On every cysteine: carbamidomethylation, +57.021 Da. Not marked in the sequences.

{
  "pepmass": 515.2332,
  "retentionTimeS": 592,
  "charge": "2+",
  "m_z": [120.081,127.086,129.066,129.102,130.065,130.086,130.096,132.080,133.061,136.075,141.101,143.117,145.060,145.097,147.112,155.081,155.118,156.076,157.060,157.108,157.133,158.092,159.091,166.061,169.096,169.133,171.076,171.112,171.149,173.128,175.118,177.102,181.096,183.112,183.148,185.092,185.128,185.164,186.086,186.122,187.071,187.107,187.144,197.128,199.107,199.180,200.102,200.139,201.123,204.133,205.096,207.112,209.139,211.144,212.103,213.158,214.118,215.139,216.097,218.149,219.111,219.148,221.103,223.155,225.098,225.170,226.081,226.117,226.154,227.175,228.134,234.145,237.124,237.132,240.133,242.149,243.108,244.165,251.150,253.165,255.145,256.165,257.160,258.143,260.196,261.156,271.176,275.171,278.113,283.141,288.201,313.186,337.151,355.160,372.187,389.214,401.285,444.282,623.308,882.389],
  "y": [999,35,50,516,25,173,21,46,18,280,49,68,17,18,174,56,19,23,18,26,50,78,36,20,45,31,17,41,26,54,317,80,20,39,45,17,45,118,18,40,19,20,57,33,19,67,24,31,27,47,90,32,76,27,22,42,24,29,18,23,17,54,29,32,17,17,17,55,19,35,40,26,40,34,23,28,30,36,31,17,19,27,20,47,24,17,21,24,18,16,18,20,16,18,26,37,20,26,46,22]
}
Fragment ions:
| m/z | ion |
|---|---|
| 120.081 | immonium F |
| 129.102 | y1-H2O |
| 130.086 | y1-NH3 |
| 136.075 | immonium Y |
| 147.112 | y1 |
| 177.102 | a2 |
| 205.096 | b2 |
| 257.160 | y2-H2O |
| 258.143 | y2-NH3 |
| 275.171 | y2 |
| 372.187 | y3-NH3 |
| 389.214 | y3 |
| 623.308 | y5 |
| 882.389 | y8 |
Ranked matches:
  FGSDAYNQK: 99%
Chemical formula: C45H64N12O16; Theoretical neutral mass: 1028.4563 Da; Error: -4.3 ppm; Explained intensity: 45%; Bonds covered: 6 of 8

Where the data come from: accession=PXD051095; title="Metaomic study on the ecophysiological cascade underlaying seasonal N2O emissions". Sample conditions: organism: wastewater treatment plant microbial community; extract: total protein, tryptic peptides. The proteins were cleaved with trypsin. Acquisition: HCD on Q Exactive Plus.